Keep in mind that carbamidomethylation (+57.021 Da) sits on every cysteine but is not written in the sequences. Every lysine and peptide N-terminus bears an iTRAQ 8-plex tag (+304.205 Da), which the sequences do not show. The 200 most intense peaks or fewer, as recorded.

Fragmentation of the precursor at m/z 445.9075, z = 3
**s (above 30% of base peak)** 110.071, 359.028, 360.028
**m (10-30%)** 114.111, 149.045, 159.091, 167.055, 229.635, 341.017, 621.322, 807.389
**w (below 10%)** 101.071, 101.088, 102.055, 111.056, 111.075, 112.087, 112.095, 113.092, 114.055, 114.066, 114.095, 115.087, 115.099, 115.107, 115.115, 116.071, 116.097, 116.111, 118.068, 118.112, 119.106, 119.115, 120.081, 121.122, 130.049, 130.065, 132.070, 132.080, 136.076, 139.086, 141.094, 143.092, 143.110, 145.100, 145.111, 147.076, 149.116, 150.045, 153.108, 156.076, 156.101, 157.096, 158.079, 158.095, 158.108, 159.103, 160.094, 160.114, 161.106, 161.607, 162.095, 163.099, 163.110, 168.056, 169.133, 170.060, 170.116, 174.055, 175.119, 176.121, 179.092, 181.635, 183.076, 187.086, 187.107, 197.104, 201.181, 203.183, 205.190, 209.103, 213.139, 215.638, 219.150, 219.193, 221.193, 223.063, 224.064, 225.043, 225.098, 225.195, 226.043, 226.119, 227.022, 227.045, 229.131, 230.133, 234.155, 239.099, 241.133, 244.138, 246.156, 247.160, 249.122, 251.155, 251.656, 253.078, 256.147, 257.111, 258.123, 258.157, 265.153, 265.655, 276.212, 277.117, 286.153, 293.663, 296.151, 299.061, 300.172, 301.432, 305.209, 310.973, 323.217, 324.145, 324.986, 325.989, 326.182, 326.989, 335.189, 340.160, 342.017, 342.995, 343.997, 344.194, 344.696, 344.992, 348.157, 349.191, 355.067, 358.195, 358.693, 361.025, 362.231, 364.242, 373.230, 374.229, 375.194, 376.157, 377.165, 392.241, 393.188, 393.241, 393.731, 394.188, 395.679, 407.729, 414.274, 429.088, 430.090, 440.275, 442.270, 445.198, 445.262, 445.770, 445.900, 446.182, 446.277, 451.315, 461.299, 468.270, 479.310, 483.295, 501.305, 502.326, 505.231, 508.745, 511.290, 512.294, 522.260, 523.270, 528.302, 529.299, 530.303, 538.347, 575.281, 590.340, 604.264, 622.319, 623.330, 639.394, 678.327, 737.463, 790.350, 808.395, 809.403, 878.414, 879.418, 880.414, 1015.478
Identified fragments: [(102.055, "imm. E"), (110.071, "imm. H"), (111.075, "imm. H M+1"), (112.087, "imm. R-NH3"), (114.111, "tag reporter"), (115.107, "tag reporter"), (115.115, "tag reporter"), (116.111, "tag reporter"), (118.112, "tag reporter"), (119.106, "tag reporter"), (119.115, "tag reporter"), (121.122, "tag reporter"), (158.095, "y1-NH3"), (159.091, "imm. W"), (160.094, "imm. W M+1"), (175.119, "y1"), (176.121, "y1 M+1"), (229.131, "y2-NH3"), (246.156, "y2"), (247.160, "y2 M+1"), (256.147, "b2-H2O(2+)"), (265.153, "b2(2+)"), (265.655, "b2(2+) M+1"), (305.209, "whole tag"), (349.191, "b3-H2O(2+)"), (358.195, "b3(2+)"), (358.693, "b3(2+) M+1"), (364.242, "a1"), (375.194, "y3"), (392.241, "b1"), (393.241, "b1 M+1"), (407.729, "b4(2+)"), (501.305, "a2"), (505.231, "y4-NH3"), (511.290, "b2-H2O"), (512.294, "b2-H2O M+1"), (522.260, "y4"), (529.299, "b2"), (530.303, "b2 M+1"), (621.322, "y5")]
Top candidate: SHWVFEAR, very high, 98%
Formula: C55[13C]7H90N17[15N]O15
Monoisotopic mass: 1334.7038 Da
Source protein: Golgi apparatus membrane protein TVP23 homolog (C7M84_018122, A0A423SI98)
Organism: Penaeus vannamei
Measured neutral mass: 1334.701 Da
Stretches of unproven order: none

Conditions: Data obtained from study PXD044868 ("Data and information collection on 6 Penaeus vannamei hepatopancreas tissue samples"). In terms of species, the sample is from Penaeus vannamei. Sample conditions: material: hepatopancreas; treatment: white spot syndrome virus infection; time: 12 h post infection. Digestion enzyme: trypsin. Tandem mass spectra were obtained on Q Exactive HF.